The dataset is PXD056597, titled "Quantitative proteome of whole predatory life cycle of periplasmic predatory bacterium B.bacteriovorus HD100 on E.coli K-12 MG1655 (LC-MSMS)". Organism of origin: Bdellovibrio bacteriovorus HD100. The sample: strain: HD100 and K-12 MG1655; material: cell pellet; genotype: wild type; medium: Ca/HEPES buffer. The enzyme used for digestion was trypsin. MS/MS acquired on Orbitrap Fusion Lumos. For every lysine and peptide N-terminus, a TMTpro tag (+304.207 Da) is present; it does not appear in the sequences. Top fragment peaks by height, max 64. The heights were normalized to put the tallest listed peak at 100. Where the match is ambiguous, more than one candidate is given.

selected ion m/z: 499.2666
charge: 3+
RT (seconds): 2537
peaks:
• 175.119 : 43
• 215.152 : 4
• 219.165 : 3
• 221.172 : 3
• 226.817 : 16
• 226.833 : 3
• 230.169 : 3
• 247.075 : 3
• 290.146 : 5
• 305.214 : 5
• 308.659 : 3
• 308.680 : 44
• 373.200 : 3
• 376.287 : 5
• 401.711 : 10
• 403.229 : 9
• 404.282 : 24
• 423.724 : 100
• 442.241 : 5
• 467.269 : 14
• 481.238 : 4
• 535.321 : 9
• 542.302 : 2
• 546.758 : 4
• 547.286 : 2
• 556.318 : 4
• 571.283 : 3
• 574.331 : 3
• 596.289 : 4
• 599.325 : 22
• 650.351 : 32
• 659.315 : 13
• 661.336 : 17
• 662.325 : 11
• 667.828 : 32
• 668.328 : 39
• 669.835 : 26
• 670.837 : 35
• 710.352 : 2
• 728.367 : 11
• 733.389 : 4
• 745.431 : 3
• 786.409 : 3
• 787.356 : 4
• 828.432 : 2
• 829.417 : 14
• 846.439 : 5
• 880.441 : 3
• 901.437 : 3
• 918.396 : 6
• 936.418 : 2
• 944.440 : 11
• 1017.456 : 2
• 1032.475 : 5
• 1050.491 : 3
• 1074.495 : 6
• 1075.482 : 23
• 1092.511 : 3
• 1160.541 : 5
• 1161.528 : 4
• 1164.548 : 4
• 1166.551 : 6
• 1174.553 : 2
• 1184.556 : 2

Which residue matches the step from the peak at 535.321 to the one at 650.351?
Measured gap 115.030 versus residue mass 115.027: a match to aspartate (D).

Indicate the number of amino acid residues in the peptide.
Number of residues: 10.

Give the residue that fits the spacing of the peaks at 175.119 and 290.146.
With a residue mass of 115.027, aspartate (D) matches the gap of 115.027.

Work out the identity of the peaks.
175.119 -> y1 +R; 290.146 -> y2 +D; 403.229 -> y3 +I; 308.680 -> y5++ +GR; 373.200 -> y6++ +E; 846.439 -> y7 +T; 423.724 -> y7++; 481.238 -> y8++ +D; 1092.511 -> y9 +M; 546.758 -> y9++; 404.282 -> b1 +V; 535.321 -> b2 +M; 650.351 -> b3 +D; 880.441 -> b5 +TE; 547.286 -> b7++ +GR; 661.336 -> b9++ +ID; 542.302 -> y4-NH3; 599.325 -> y5-NH3; 728.367 -> y6-NH3; 828.432 -> y7-H2O; 829.417 -> y7-NH3; 944.440 -> y8-NH3; 1074.495 -> y9-H2O; 1075.482 -> y9-NH3; 733.389 -> b4-H2O; 376.287 -> a1; 247.075 -> internal MD; 442.241 -> internal GRID; 305.214 -> cleaved tag

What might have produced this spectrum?
VMDTEGRIDR
Reliability: very strong

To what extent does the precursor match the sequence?
Theoretical m/z = 499.2668, thus error = -0.4 ppm.

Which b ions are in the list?
b1, b2, b3, b5, b7 and b9.

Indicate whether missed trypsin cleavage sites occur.
1 left uncut: after R7.

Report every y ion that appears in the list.
y1, y2, y3, y5, y6, y7, y8 and y9.